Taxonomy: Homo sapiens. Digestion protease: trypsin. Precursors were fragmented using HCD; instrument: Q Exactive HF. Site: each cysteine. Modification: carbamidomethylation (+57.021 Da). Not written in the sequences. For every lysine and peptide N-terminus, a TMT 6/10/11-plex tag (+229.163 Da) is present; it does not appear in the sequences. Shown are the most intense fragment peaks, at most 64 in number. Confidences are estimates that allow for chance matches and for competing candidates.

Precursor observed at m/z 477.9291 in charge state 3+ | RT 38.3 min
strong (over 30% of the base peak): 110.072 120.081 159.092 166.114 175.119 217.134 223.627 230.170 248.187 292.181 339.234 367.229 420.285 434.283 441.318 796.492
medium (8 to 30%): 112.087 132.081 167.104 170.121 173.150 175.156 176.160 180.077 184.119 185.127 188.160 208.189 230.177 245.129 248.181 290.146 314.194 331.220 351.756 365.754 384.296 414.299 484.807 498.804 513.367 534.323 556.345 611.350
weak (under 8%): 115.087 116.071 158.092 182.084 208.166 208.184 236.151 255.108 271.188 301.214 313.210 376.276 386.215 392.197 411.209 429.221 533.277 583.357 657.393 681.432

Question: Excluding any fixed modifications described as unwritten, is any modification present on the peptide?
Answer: Modifications to report: none.

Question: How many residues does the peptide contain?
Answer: The peptide is 9 residues long.

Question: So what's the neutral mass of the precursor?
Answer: 1430.765 Da, the result of (m/z minus 1.00728) times 3.

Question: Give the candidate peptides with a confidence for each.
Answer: HPFFLDDRR
Conf.: 98%

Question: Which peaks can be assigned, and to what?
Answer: immonium H at 110.072 | immonium R-NH3 at 112.087 | immonium F at 120.081 | y1-NH3 at 158.092 | y2 2+ at 166.114 | y1 at 175.119 | b1 2+ at 184.119 | y3 2+ at 223.627 | tag ion at 230.170 | y2-H2O at 313.210 | y2-NH3 at 314.194 | y2 at 331.220 | a1 at 339.234 | b1 at 367.229 | int(PFF) at 392.197 | y3-NH3 at 429.221 | y8 2+ at 533.277 | a3 at 583.357 | b3 at 611.350

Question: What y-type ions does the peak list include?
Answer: y1, y2, y3 and y8.

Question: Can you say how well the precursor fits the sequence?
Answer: Calc. m/z 477.9280, error +2.3 ppm.

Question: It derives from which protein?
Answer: Acid ceramidase (ASAH1, Q13510), residues 326 to 334.